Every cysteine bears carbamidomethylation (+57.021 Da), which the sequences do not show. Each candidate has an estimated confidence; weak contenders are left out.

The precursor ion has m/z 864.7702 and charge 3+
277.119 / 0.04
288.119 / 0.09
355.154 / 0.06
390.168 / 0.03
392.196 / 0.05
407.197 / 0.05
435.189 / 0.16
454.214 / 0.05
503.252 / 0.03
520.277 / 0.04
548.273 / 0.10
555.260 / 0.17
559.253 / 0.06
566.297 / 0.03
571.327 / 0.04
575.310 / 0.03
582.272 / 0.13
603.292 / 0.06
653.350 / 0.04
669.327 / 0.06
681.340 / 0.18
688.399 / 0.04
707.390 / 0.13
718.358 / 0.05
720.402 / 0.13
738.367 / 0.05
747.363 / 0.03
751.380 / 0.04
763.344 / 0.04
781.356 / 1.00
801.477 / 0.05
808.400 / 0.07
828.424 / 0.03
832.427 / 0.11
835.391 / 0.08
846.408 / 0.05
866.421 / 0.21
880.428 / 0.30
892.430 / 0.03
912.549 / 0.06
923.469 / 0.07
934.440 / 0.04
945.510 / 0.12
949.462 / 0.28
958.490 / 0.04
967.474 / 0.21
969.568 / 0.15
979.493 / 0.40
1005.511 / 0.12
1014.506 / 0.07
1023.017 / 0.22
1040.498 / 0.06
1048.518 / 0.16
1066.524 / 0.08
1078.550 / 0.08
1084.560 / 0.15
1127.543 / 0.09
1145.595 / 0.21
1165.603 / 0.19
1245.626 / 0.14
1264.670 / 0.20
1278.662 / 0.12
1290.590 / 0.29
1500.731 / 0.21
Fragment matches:
- 288.119: b3
- 390.168: internal PEY
- 392.196: y4
- 435.189: b4
- 454.214: internal PPCV
- 520.277: a5
- 548.273: b5
- 555.260: y5
- 582.272: internal PPCVQ
- 681.340: internal PPCVQV
- 763.344: y7-H2O
- 781.356: y7
- 880.428: y8
- 979.493: y9
- 1014.506: y19-NH3++
- 1023.017: y19++
- 1078.550: y10
Peptide candidates:
- TGEFIPPCVQVGQTVVVPEYGGMK, 90%
Calculated mass: 2591.2764 Da; Error: +4.8 ppm; Matched intensity: 41%; Taxon: Toxoplasma gondii; Measured neutral mass: 2591.289 Da

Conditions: Organisms in this study: Homo sapiens and Toxoplasma gondii RH. Recorded for this sample: strain: RH AP2XII-1 mAID / AP2XI-2 mAID; material: infected human foreskin fibroblast cells; genotype: AP2XII-1 and AP2XI-2 conditional double knockdown (auxin-inducible degron); treatment: indole-3-acetic acid (AP2 depletion); time: 48 h; medium: DMEM with 10% fetal bovine serum. The digesting enzyme was trypsin. Spectra were acquired on Q Exactive HF.